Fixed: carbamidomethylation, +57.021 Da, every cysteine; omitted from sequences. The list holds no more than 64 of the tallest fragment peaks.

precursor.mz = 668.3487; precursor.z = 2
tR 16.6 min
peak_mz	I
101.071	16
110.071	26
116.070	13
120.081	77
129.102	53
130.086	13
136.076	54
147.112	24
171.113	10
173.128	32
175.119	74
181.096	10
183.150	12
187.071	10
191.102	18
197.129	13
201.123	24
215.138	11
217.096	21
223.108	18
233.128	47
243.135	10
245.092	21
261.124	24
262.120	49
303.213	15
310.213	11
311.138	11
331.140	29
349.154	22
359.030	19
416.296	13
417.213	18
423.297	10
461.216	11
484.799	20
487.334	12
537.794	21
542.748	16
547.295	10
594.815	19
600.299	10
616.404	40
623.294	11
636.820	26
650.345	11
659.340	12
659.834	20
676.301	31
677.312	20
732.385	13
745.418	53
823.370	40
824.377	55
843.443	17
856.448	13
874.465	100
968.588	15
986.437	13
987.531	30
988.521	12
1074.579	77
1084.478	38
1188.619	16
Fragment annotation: {"175.119": "y1", "303.213": "y2", "416.296": "y3", "487.334": "y4", "745.418": "y6", "874.465": "y7", "1074.579": "y9", "537.794": "y9++", "1188.619": "y10", "594.815": "y10++", "262.120": "b2", "349.154": "b3", "856.448": "y7-H2O", "245.092": "b2-NH3", "331.140": "b3-H2O", "659.340": "parent-H2O++", "659.834": "parent-NH3++", "173.128": "int(SL-CO)", "201.123": "int(SL)", "215.138": "int(LE-CO)", "243.135": "int(LE)", "120.081": "immonium F"}
Rank 1: FNSLEEEAIKR (confident)
Elemental formula: C58H94N16O20
Monoisotopic mass: 1334.6830 Da
Mass error: -0.1 ppm
Intensity explained: 45%
Bond coverage: 9 of 10
Taxon: Vibrio cholerae

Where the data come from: The sample material stems from Vibrio cholerae O1 biovar El Tor str. N16961. Recorded for this sample: strain: N16961; material: membrane fraction; fraction: gel band 10. Digestion protease: trypsin. Instrument of acquisition: Orbitrap Fusion Lumos.